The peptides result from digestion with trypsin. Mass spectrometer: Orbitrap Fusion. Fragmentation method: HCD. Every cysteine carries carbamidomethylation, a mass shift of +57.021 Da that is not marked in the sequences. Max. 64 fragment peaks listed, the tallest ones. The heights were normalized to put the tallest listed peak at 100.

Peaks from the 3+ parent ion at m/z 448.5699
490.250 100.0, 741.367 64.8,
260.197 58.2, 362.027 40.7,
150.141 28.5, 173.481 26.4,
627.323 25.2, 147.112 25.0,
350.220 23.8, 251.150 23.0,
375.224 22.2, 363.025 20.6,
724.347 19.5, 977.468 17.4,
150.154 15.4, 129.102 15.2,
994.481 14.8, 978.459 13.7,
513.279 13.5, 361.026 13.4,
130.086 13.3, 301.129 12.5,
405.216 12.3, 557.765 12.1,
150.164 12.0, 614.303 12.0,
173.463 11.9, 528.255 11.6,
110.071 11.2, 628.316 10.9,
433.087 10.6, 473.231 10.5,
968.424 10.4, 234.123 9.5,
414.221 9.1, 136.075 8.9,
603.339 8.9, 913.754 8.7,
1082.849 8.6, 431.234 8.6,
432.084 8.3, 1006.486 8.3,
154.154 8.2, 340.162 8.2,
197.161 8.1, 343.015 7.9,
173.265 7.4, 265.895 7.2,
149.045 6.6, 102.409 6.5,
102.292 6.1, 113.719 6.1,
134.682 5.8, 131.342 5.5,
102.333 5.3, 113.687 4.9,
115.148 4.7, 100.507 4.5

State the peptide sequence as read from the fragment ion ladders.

In neutral form, the 3+ precursor at m/z 448.5699 has a mass of 1342.688 Da.

The y ions, taken from the C-terminus, build up from water plus a proton (19.018):
y1 147.112: +128.094 = K
y2 260.197: +113.085 = L/I
y3 375.224: +115.027 = D
y4 490.250: +115.026 = D
y5 603.339: +113.089 = L/I
y? 994.481: +391.142 = an unresolved gap
Spacing between the final y ion and MH+: 349.21 = an unresolved gap

b series, read from the N-terminus, beginning at a proton (1.007):
b? 350.220: +349.213 = an unresolved gap
b? 513.279: +163.059 = Y
b? 627.323: +114.044 = N
b? 741.367: +114.044 = N

What the steps support is <349.213>YNNLDDLK; they leave the rest open. L stands for leucine or isoleucine, which have the same mass.

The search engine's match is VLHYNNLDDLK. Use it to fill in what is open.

349.213: VLH, 349.211 by calculation
The peptide's calculated mass is 1342.688 Da.

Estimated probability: 0.99
Fragment matches:
y1 +K 147.11
y2 +L 260.20
y3 +D 375.22
y4 +D 490.25
y5 +L 603.34
y8 +YNN 994.48
b3 +VLH 350.22
b4 +Y 513.28
b5 +N 627.32
b6 +N 741.37
y1-H2O 129.10
y1-NH3 130.09
y9-NH3++ 557.77
y10-NH3++ 614.30
b6-NH3 724.35
internal LH 251.15
internal HY 301.13
internal LHYN 528.26
imm(H) 110.07
imm(Y) 136.08